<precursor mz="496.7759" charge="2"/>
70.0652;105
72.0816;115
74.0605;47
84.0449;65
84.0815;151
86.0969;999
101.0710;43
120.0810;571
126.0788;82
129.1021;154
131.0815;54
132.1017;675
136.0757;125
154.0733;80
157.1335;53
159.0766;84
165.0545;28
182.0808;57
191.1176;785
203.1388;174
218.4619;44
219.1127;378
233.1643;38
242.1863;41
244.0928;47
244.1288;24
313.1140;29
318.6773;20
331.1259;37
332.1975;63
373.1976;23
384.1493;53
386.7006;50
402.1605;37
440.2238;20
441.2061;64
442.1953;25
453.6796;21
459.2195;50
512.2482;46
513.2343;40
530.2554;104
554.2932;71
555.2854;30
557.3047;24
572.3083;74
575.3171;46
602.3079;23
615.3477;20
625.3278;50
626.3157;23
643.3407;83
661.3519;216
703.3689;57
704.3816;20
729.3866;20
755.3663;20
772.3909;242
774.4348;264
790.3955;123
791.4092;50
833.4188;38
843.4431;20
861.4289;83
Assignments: 84.0449 is imm Q-17 | 84.0815 is imm K-17 | 86.0969 is imm L/I | 101.0710 is imm Q | 120.0810 is imm F | 131.0815 is int SA-28 | 132.1017 is y(1) | 159.0766 is int SA | 191.1176 is a(2) | 203.1388 is y(2) | 219.1127 is b(2) | 242.1863 is int IK | 244.0928 is int DQ | 244.1288 is int KD | 313.1140 is int DQS-18 | 331.1259 is int DQS | 332.1975 is b(3) | 386.7006 is b(7)-18^2 | 402.1605 is int DQSA | 459.2195 is int KDQS | 557.3047 is b(5)-18 | 575.3171 is b(5) | 643.3407 is y(6)-18 | 661.3519 is y(6) | 703.3689 is b(6) | 772.3909 is b(7)-18 | 774.4348 is y(7) | 843.4431 is b(8)-18
Possible peptides:
1) AFIKDQSAL, probability 0.99
PTMs: none; Calculated mass: 991.5338 Da; Precursor error: +3.4 ppm; Cleavages seen: 6 of 8; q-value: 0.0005; Precursor neutral mass: 991.537 Da; Order taken from the database: A1-F2, K4-D5

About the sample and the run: Sampled organism(s): Homo sapiens. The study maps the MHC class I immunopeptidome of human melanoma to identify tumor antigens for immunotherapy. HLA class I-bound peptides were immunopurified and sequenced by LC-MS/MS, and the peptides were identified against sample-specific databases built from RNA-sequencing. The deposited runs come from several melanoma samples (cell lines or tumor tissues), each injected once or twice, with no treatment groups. Conditions of this sample: extract: MHC class I immunoprecipitated peptides. Sample preparation did not include digestion with a protease. The instrument in this experiment was orbitrap.